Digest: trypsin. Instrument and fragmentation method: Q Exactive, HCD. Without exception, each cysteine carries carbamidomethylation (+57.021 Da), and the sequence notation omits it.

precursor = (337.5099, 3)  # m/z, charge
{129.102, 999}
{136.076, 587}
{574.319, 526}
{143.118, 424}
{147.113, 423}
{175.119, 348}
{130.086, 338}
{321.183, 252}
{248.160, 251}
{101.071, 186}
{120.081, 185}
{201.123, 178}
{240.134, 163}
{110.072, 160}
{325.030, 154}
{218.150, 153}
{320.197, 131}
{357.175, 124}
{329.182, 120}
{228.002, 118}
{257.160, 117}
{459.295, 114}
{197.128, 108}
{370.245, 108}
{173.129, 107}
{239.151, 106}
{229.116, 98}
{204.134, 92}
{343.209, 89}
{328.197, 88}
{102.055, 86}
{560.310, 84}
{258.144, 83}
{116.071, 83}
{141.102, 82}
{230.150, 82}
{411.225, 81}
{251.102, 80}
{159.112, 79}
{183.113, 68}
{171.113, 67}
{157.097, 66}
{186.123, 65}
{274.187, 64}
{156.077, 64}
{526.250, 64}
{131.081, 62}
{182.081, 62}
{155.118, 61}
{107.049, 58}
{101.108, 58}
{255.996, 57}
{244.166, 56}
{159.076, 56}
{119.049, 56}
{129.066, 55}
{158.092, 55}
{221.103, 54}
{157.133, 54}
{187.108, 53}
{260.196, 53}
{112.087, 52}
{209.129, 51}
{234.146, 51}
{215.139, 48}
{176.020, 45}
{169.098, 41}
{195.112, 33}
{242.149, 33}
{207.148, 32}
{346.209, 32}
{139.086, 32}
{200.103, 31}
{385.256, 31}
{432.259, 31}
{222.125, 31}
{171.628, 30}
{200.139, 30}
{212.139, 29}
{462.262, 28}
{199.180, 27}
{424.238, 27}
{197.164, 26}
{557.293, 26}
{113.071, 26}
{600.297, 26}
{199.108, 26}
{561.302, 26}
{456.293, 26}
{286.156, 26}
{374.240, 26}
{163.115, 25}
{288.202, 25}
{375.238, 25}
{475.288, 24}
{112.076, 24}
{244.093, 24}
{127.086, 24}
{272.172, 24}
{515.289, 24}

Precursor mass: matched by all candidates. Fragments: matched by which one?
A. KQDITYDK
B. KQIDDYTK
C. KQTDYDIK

Select B (KQIDDYTK). Series b and y, matched ions: 3 for A, 7 for B and 3 for C.

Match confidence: confident
Fragment assignments: 129.10 y1-H2O; 136.08 immonium Y; 147.11 y1; 130.09 y1-NH3; 248.16 y2; 101.07 immonium Q; 120.08 b2-H2O++; 240.13 b2-NH3; 357.18 internal-QID; 257.16 b2; 370.25 b3; 239.15 b2-H2O; 116.07 y2-NH3++; 230.15 y2-H2O; 411.23 y3; 526.25 y4; 101.11 a1; 600.30 b5